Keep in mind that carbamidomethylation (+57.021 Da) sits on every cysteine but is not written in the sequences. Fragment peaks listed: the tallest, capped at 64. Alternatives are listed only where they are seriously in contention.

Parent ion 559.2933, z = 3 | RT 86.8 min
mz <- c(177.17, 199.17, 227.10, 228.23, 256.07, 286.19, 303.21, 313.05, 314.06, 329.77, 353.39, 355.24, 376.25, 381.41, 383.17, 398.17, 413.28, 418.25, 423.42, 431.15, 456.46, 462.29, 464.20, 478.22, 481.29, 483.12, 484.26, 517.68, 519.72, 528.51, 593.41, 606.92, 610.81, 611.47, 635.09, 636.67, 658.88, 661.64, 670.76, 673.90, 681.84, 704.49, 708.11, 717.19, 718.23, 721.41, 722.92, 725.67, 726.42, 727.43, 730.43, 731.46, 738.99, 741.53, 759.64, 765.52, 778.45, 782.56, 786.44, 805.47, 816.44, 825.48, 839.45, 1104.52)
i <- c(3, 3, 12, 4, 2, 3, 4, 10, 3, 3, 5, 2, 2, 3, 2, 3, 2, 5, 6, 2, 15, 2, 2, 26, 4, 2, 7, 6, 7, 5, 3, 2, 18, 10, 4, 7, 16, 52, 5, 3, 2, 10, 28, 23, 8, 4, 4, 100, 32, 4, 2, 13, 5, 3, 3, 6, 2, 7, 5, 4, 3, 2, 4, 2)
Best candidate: LLQTFLDDASPGDKR
Estimated probability: 99%
Molecular formula: C73H118N20O25
Calculated mass: 1674.8577 Da
Explained intensity: 46%
Cleavages seen: 8 of 14
Source protein: Apolipoprotein B-100 (APOB, P04114)
Precursor neutral mass: 1674.858 Da
Specificity: one end was not made by the enzyme
Order taken from the database: F5-D7, A9-S10, P11-G12, K14-R15
Ion assignments: a2 (199.17), b2 (227.10), y2-NH3 (286.19), y2 (303.21), b3 (355.24), y3 (418.25), y8 2+ (423.42), b4 (456.46), y13-H2O 3+ or y13-NH3 3+ (478.22), y11 2+ (610.81), y12 2+ (661.64), y13 2+ (725.67), y7 (730.43), b10 (1104.52)

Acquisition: Material from Homo sapiens was analysed. Plasma immunodepleted of 14 abundant proteins (MARS-14), acetone precipitated, S-Trap trypsin digestion; nanoLC (125 min gradient, C18) on Orbitrap Elite, label-free quantification with MaxQuant. Sample details: material: blood plasma, immunodepleted of 14 abundant proteins. The protein sample was treated with trypsin for digestion. Note that the data were acquired on LTQ Orbitrap Elite with CID fragmentation. MS2 resolution: low (0.5 m/z tolerance).